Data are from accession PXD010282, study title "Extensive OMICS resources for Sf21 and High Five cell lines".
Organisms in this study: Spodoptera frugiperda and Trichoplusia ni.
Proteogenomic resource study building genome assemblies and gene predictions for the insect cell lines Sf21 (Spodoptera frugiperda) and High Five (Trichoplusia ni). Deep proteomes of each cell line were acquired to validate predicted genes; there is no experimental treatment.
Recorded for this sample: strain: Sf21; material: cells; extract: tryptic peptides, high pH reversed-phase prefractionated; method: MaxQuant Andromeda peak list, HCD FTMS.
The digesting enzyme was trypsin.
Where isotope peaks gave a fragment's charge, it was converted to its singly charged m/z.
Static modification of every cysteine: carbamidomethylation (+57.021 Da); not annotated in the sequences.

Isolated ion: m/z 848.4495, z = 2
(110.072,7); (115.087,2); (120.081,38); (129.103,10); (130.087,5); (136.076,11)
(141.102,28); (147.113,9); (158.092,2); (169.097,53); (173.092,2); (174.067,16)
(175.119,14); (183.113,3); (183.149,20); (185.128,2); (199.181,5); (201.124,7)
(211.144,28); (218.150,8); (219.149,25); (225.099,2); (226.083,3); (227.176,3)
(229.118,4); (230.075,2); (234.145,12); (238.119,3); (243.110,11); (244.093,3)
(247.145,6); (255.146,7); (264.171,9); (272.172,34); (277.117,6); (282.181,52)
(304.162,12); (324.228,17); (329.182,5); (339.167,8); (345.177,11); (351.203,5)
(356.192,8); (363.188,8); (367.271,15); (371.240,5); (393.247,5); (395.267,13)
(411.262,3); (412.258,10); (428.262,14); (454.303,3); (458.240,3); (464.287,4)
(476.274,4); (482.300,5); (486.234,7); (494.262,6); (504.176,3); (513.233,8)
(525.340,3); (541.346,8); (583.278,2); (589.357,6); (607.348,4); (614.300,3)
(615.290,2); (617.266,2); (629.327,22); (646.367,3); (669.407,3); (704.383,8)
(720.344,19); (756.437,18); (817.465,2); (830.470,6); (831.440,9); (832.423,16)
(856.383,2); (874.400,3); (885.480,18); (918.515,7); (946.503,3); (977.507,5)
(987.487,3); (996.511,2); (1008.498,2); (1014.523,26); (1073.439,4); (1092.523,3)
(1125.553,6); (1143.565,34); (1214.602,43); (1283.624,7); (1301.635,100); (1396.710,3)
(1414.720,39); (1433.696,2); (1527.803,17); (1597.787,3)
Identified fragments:
141.102: a2
158.092: y1-NH3
169.097: b2
175.119: y1
183.113: internal-LS-H2O
183.149: internal-PL-CO
199.181: internal-LL-CO
201.124: internal-LS
211.144: internal-PL
227.176: internal-LL
255.146: y2-NH3
264.171: b3-H2O
272.172: y2
282.181: b3
324.228: internal-PLL
329.182: internal-SQL
367.271: a4
371.240: y3
395.267: b4
411.262: internal-PLLS
428.262: y4
454.303: a5
464.287: b5-H2O
482.300: b5
541.346: y5
669.407: y6
756.437: y7
885.480: y8
996.511: y9-H2O
1014.523: y9
1125.553: y10-H2O
1143.565: y10
1214.602: y11
1283.624: y12-H2O
1301.635: y12
1396.710: y13-H2O
1414.720: y13
1527.803: y14
Putative peptide: APLLSAEEESQLGVPR
Probability: 99%
Formula: C73H122N20O26
Monoisotopic mass: 1694.8839 Da
Intensity explained: 61%
Bond coverage: 14 of 15